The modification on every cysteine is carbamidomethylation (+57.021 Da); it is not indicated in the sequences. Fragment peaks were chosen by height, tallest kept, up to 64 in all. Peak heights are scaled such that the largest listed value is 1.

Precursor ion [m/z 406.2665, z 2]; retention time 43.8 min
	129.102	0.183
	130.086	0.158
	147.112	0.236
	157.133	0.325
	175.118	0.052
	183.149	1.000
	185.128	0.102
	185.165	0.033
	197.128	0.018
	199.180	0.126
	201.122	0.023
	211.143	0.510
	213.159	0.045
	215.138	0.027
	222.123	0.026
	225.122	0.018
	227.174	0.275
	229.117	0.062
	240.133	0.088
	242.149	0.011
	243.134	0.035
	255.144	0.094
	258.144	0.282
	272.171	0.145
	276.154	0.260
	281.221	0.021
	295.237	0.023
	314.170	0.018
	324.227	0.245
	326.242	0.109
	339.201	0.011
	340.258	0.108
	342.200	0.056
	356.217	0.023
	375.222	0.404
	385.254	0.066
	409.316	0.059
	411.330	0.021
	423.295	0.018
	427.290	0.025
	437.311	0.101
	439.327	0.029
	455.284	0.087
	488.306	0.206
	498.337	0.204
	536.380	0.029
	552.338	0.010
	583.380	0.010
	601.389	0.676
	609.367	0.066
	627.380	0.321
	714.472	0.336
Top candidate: PLLIVEK
P(correct): 99%
Modified residues: none
Elemental formula: C39H70N8O10
Calculated mass: 810.5215 Da
Precursor error: -3.7 ppm
Bonds covered: 6 of 6
Protein match: DNA-directed RNA polymerase II subunit RPB2 (POLR2B, P30876)
Position in protein: 624-630
Taxon: Homo sapiens
Order not shown by the fragments: none
Peaks accounted for:
	129.102	0.183 <y1-H2O>
	130.086	0.158 <y1-NH3>
	147.112	0.236 <y1>
	157.133	0.325 <?>
	175.118	0.052 <?>
	183.149	1.000 <a2>
	185.128	0.102 <?>
	185.165	0.033 <int IV-CO>
	197.128	0.018 <?>
	199.180	0.126 <int LL-CO>
	201.122	0.023 <int VE-CO>
	211.143	0.510 <b2>
	213.159	0.045 <int IV>
	215.138	0.027 <?>
	222.123	0.026 <?>
	225.122	0.018 <?>
	227.174	0.275 <int LL>
	229.117	0.062 <int VE>
	240.133	0.088 <?>
	242.149	0.011 <?>
	243.134	0.035 <?>
	255.144	0.094 <?>
	258.144	0.282 <y2-H2O>
	272.171	0.145 <?>
	276.154	0.260 <y2>
	281.221	0.021 <?>
	295.237	0.023 <?>
	314.170	0.018 <?>
	324.227	0.245 <b3>
	326.242	0.109 <int LIV>
	339.201	0.011 <?>
	340.258	0.108 <int LLI>
	342.200	0.056 <int IVE>
	356.217	0.023 <?>
	375.222	0.404 <y3>
	385.254	0.066 <?>
	409.316	0.059 <a4>
	411.330	0.021 <?>
	423.295	0.018 <?>
	427.290	0.025 <?>
	437.311	0.101 <b4>
	439.327	0.029 <int LLIV>
	455.284	0.087 <int LIVE>
	488.306	0.206 <y4>
	498.337	0.204 <?>
	536.380	0.029 <b5>
	552.338	0.010 <?>
	583.380	0.010 <y5-H2O>
	601.389	0.676 <y5>
	609.367	0.066 <?>
	627.380	0.321 <?>
	714.472	0.336 <y6>

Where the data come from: The sample analysed here came from Homo sapiens. For digestion, trypsin was used. The technique used to fragment the peptides was HCD.